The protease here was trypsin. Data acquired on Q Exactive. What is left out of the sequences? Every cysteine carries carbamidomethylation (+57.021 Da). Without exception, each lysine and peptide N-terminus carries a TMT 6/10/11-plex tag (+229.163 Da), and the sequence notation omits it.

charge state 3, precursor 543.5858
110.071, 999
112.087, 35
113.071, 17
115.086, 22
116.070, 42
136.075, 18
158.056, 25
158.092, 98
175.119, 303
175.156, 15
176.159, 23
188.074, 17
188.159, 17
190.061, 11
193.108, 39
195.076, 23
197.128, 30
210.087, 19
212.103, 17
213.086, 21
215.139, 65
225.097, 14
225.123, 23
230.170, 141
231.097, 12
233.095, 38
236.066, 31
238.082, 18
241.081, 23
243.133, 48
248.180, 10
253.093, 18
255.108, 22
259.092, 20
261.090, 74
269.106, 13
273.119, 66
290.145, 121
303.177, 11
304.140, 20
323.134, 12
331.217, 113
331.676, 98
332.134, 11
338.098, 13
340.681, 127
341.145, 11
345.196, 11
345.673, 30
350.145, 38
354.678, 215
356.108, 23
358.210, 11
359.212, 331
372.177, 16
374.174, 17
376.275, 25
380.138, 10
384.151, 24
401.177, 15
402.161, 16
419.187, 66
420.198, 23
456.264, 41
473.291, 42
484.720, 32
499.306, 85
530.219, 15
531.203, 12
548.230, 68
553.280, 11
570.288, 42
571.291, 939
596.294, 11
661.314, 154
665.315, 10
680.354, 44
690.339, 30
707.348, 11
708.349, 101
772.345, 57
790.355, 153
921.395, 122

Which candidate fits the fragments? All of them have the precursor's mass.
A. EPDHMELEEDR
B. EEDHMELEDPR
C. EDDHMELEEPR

Candidate A: EPDHMELEEDR. The b and y ion matches total 14 for A, 2 for B and 2 for C.

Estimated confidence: 0.99
Marked peaks: 175.119: y1 | 290.145: y2 | 419.187: y3 | 548.230: y4 | 661.314: y5 | 790.355: y6 | 921.395: y7 | 359.212: b1 | 456.264: b2 | 571.291: b3 | 708.349: b4 | 354.678: b4 2+ | 420.198: b5 2+ | 484.720: b6 2+ | 158.092: y1-NH3 | 273.119: y2-NH3 | 401.177: y3-H2O | 402.161: y3-NH3 | 530.219: y4-H2O | 531.203: y4-NH3 | 772.345: y6-H2O | 553.280: b3-H2O | 690.339: b4-H2O | 345.673: b4-H2O 2+ | 331.217: a1 | 680.354: a4 | 213.086: internal PD | 215.139: internal EL-CO | 225.097: internal DH-CO | 225.123: internal EL-H2O | 231.097: internal EE-CO | 233.095: internal ME-CO | 241.081: internal EE-H2O | 243.133: internal EL | 253.093: internal DH | 259.092: internal EE | 261.090: internal ME | 269.106: internal HM | 350.145: internal PDH | 372.177: internal ELE | 374.174: internal MEL | 110.071: H immonium | 112.087: R-NH3 immonium | 230.170: tag ion